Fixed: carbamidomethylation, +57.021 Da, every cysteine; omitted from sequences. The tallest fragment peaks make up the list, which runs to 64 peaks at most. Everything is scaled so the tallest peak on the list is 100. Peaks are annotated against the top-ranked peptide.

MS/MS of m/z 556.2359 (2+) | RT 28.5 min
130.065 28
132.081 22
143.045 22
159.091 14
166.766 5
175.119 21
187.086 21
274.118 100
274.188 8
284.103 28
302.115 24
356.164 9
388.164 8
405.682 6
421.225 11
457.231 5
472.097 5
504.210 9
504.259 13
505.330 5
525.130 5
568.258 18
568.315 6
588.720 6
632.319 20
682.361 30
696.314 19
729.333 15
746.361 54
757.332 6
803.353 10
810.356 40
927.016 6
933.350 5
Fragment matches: 175.119 y1 +R | 274.188 y2 +V | 421.225 y3 +M[+15.9949] | 568.258 y4 +M[+15.9949] | 696.314 y5 +Q | 810.356 y6 +N | 405.682 y6++ | 302.115 b2 +DW | 504.259 y4-CH4SO | 632.319 y5-CH4SO | 746.361 y6-CH4SO | 284.103 b2-H2O | 274.118 a2 | 388.164 a3 | 159.091 imm W
Candidate: DWNQM[+15.9949]M[+15.9949]VR - very high, 99%
Mods: oxidation on M5 and oxidation on M6 | Calculated mass: 1110.4587 Da | Error: -1.3 ppm | Intensity explained: 64% | Bonds covered: 6 of 7 | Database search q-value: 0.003 | Precursor neutral mass: 1110.457 Da

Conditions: Sample conditions: organism: Escherichia phage; strain: phi315; material: CsCl-purified phage particles; shiga toxin gene: absent. Proteins were digested with trypsin. Tandem mass spectra were obtained on Orbitrap Fusion Lumos by means of HCD fragmentation.